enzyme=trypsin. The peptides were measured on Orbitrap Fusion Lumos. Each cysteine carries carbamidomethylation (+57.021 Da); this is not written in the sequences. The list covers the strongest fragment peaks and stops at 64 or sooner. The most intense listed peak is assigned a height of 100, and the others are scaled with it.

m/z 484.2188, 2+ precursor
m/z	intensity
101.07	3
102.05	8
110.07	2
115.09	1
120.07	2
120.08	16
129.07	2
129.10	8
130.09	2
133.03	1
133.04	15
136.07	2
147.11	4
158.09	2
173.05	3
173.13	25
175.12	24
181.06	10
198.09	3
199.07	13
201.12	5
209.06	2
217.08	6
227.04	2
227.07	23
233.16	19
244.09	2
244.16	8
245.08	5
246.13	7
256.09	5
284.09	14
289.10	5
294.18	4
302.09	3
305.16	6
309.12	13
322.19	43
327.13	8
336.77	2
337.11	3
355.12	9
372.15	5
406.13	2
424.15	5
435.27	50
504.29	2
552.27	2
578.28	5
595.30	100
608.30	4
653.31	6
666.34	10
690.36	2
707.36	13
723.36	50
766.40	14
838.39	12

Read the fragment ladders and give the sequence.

The precursor, m/z 484.2188 with charge state 2+, has neutral mass 966.423 Da.

y ladder, read from the C-terminal end, beginning with water plus a proton (19.018):
y1 175.12: +156.10 = R
y2 322.19: +147.07 = F
y3 435.27: +113.08 = L/I
y4 595.30: +160.03 = C(+57.02)
y5 666.34: +71.04 = A
y6 723.36: +57.02 = G
y7 838.39: +115.03 = D
Gap from the last y ion to MH+: 129.04 = E

b ions read from the N-terminal end; the starting point is a proton (1.007):
b2 245.08: +244.07 = possibly D + E, or M(+15.99) + P
b3 302.09: +57.01 = G

matched_peptide = EDGACLFR; calculated_mass = 966.423 Da. The masses do not tell L from I, so that choice is not read from the ladders.

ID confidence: very strong
Marked peaks:
- GA-CO internal, 101.07
- a1, 102.05
- Imm-F, 120.08
- GA internal, 129.07
- Imm-C(cam), 133.04
- y1-NH3, 158.09
- DG internal, 173.05
- y1, 175.12
- a2, 217.08
- b2-H2O, 227.07
- DGA internal, 244.09
- b2, 245.08
- b3-H2O, 284.09
- GAC internal, 289.10
- b3, 302.09
- y2-NH3, 305.16
- y2, 322.19
- b4-H2O, 355.12
- y3, 435.27
- y4-NH3, 578.28
- y4, 595.30
- y5, 666.34
- y6, 723.36
- y7, 838.39